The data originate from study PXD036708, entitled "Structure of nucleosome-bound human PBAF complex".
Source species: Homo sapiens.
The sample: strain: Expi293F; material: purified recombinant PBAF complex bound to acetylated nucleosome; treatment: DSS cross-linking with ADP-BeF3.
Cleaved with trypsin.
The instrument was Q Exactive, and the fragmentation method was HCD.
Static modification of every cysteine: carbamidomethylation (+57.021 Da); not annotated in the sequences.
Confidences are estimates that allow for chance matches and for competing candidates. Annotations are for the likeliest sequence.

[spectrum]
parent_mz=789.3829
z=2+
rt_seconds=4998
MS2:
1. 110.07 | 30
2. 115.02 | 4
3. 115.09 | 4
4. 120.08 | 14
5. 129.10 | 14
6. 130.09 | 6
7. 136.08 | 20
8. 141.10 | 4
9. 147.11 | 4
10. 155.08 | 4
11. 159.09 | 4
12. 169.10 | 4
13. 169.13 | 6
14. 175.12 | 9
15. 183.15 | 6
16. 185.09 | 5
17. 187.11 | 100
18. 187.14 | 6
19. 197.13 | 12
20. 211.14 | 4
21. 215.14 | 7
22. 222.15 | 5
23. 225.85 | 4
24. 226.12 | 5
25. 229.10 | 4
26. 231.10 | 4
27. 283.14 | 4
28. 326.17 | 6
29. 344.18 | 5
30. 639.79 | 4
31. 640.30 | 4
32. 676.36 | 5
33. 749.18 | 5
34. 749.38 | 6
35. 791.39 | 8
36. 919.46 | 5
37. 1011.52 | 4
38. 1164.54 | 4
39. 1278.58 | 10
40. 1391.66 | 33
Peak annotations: 110.07 (H immonium) | 120.08 (F immonium) | 136.08 (Y immonium) | 169.10 (y2-H2O) | 183.15 (int IP-CO) | 187.11 (y2) | 187.14 (a2) | 197.13 (b2-H2O) | 211.14 (int IP) | 215.14 (b2) | 231.10 (int TE) | 326.17 (b3-H2O) | 344.18 (b3) | 639.79 (b10++) | 640.30 (b10++ isotope) | 1164.54 (b9) | 1278.58 (b10) | 1391.66 (b11)
Plausible peptides:
* LTELMFEHYNIPA (80%)
Observed mass: 1576.751 Da